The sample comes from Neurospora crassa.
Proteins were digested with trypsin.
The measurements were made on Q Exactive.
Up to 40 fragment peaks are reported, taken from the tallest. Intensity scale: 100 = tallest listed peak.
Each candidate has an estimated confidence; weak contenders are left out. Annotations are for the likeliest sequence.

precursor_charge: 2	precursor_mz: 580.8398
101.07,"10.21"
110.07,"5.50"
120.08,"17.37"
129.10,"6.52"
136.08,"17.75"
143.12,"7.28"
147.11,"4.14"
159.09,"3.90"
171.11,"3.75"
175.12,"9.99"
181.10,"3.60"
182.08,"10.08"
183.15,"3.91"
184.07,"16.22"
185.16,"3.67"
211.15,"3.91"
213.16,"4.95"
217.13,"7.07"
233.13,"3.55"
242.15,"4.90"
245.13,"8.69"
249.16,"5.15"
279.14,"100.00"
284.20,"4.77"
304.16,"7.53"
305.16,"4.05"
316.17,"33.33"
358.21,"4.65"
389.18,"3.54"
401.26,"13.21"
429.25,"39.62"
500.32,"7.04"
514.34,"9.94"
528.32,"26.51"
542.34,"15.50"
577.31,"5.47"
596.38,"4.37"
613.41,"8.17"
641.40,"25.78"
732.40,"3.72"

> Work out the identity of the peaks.
101.07 -> immonium Q | 120.08 -> immonium F | 136.08 -> immonium Y | 182.08 -> y1 | 183.15 -> a2 | 185.16 -> int LV-CO | 211.15 -> b2 | 213.16 -> int LV | 217.13 -> int PF-CO | 242.15 -> int IQ | 245.13 -> int PF | 279.14 -> y2 | 284.20 -> int ALV | 316.17 -> int PFA | 358.21 -> b3 | 389.18 -> y3-H2O | 401.26 -> a4 | 429.25 -> b4 | 514.34 -> a5 | 528.32 -> int PFALV | 542.34 -> b5 | 613.41 -> a6 | 641.40 -> b6

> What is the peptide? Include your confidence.
LPFALVIQPY (99%)

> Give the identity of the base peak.
m/z 279.14 corresponds to y2, i.e. the last 2 residues (PY), charge 1+.

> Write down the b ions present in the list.
b2, b3, b4, b5 and b6.

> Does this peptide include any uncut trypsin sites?
It has none.

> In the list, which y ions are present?
y1 and y2.